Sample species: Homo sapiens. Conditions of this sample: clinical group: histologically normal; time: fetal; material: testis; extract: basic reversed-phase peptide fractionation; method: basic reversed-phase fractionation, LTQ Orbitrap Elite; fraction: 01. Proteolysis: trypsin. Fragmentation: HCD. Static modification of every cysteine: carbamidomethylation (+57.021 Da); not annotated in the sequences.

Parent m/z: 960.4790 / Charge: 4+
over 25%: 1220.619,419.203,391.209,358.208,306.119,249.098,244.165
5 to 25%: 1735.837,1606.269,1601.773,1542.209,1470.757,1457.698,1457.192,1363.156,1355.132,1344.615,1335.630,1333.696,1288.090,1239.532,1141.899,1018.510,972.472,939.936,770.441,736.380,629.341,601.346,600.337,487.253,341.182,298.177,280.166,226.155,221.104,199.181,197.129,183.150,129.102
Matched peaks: 306.119 b3+, 391.209 a4+, 419.203 b4+, 249.098 b2+, 1220.619 y11+, 244.165 y2+, 358.208 y3+, 1457.698 y25++ isotope, 629.341 b6+, 1333.696 y12+, 129.102 y1-H2O+, 601.346 a6+, 1344.615 y23++, 221.104 a2+, 226.155 y2-H2O+, 197.129 int(PV), 600.337 y5+, 1470.757 y13+, 298.177 int(PVT), 341.182 y3-NH3+, 1457.192 y25++, 770.441 y7+, 280.166 int(PVT-H2O), 487.253 y4+, 1335.630 y23-H2O++
Candidate peptides:
- (pyro)-QHGIPIPVTPKNPWSMDENLMHISYEAGILENPK: probable, 90%
Elemental formula: C173H264N44O51S2
Mass error: +0.3 ppm
Share of listed intensity explained: 78%
From protein: Argininosuccinate synthase (ASS1, P00966)
Taxon: Homo sapiens
Measured neutral mass: 3837.887 Da
Order not fixed by the main ion series: Q1-H2, P5-I6, P7-T9, P10-K11, N12-M21, S24-A27, G28-I29, P33-K34